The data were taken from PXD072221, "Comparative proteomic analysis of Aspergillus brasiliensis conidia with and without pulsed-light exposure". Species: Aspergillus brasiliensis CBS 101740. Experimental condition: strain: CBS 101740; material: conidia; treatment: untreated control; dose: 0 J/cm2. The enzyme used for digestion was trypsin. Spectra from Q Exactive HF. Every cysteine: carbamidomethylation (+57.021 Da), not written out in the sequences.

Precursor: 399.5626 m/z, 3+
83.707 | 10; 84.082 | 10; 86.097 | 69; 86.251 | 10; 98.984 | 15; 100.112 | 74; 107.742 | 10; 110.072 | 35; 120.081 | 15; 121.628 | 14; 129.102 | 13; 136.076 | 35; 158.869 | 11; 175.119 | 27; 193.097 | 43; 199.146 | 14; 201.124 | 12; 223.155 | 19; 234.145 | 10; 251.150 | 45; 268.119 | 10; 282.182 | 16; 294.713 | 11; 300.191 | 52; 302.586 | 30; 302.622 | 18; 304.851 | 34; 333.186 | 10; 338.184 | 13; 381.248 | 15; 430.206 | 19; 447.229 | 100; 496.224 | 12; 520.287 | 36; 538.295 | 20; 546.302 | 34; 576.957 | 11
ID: HISISLVNSAR (confidence 99%)
Modifications: none
Formula: C51H89N17O16
Error: -1.1 ppm
Intensity explained: 54%
Source protein: Fatty acid synthase subunit beta (ASPBRDRAFT_194025, A0A1L9UV02)
Residues: 377-387
Organism: Aspergillus brasiliensis
Measured neutral mass: 1195.666 Da
Order not shown by the fragments: H1-I2, I4-S5, S9-A10
Peak labels: y1 +R at 175.119, y3 +SA at 333.186, y4 +N at 447.229, y5 +V at 546.302, b2 +HI at 251.150, b3 +S at 338.184, b5 +IS at 538.295, y4-NH3 at 430.206, b5-H2O at 520.287, a2 at 223.155, int IS at 201.124, int SLV-H2O at 282.182, int SLV at 300.191, imm. L/I at 86.097, imm. H at 110.072